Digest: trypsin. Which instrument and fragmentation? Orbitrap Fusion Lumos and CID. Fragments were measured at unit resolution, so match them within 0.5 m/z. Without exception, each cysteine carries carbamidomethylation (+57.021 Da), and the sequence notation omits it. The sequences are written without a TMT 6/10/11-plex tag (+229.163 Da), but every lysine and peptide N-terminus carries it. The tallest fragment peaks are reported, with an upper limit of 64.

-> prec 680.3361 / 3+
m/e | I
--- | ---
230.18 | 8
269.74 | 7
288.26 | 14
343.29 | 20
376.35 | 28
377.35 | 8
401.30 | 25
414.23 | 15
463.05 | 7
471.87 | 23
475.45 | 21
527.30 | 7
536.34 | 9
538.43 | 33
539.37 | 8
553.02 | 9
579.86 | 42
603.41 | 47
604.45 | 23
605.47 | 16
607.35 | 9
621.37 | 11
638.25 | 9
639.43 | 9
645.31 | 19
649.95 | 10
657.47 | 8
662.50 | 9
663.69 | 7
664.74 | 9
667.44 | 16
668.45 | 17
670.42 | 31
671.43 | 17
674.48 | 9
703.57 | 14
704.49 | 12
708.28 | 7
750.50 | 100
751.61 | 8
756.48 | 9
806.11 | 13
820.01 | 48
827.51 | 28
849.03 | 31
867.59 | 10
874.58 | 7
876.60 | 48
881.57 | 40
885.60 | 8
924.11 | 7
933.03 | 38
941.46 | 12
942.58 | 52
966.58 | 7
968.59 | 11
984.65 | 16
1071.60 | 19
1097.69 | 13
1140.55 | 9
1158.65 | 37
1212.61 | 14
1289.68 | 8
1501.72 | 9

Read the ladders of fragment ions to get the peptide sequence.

From precursor m/z 680.3361 and charge 3+, the neutral mass comes to 2037.986 Da.

Stepping through the y ions from the C-terminus, beginning from water plus a proton (19.018):
y2 288.26: +269.24 = possibly L/I + R (order not shown)
y3 401.30: +113.04 = L/I
y4 538.43: +137.13 = H
y5 667.44: +129.01 = E
y6 827.51: +160.07 = C(+57.02)
y7 942.58: +115.07 = D
y8 1071.60: +129.02 = E
y9 1158.65: +87.05 = S
y10 1289.68: +131.03 = M
Last y ion to MH+: 749.31 = possibly K(+229.16) + Y, after taking off the terminal +229.16 (order not shown)

b ions in order from the N-terminus, measured from a proton (1.007):
b1 343.29: +342.28 = L/I with the terminal +229.16
b3 603.41: +260.12 = possibly E + M, or F + L/I, or L/I + M(+15.99), or P + Y (order not shown)
b4 750.50: +147.09 = F
b5 881.57: +131.07 = M
b6 968.59: +87.02 = S
b7 1097.69: +129.10 = E
b8 1212.61: +114.92 = D
b10 1501.72: +289.11 = possibly C(+57.02) + E (order not shown)

Partial sequence: L(260.12 Da)FMSEDCEHL(269.24 Da). Read L as L or I.

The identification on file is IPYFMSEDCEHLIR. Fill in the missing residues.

260.12: PY, 260.116 by calculation
269.24: IR, 269.185 by calculation
Total: 2037.986 Da calculated, 2037.986 Da from the precursor.

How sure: 99%
Matched peaks: 269.74 (y(4)²⁺) | 288.26 (y(2)) | 343.29 (b(1)) | 401.30 (y(3)) | 414.23 (y(6)²⁺) | 463.05 (y(7)-H2O²⁺) | 471.87 (y(7)²⁺) | 527.30 (y(8)-H2O²⁺) | 536.34 (y(8)²⁺) | 538.43 (y(4)) | 539.37 (y(4) iso1) | 579.86 (y(9)²⁺) | 603.41 (b(3)) | 604.45 (b(3) iso1) | 645.31 (y(10)²⁺) | 667.44 (y(5)) | 674.48 (parent-H2O³⁺) | 750.50 (b(4)) | 820.01 (b(11)²⁺) | 827.51 (y(6)) | 849.03 (y(13)²⁺) | 867.59 (b(12)-H2O²⁺) | 876.60 (b(12)²⁺) | 881.57 (b(5)) | 924.11 (b(13)-H2O²⁺) | 933.03 (b(13)²⁺) | 942.58 (y(7)) | 968.59 (b(6)) | 1071.60 (y(8)) | 1097.69 (b(7)) | 1140.55 (y(9)-H2O) | 1158.65 (y(9)) | 1212.61 (b(8)) | 1289.68 (y(10)) | 1501.72 (b(10))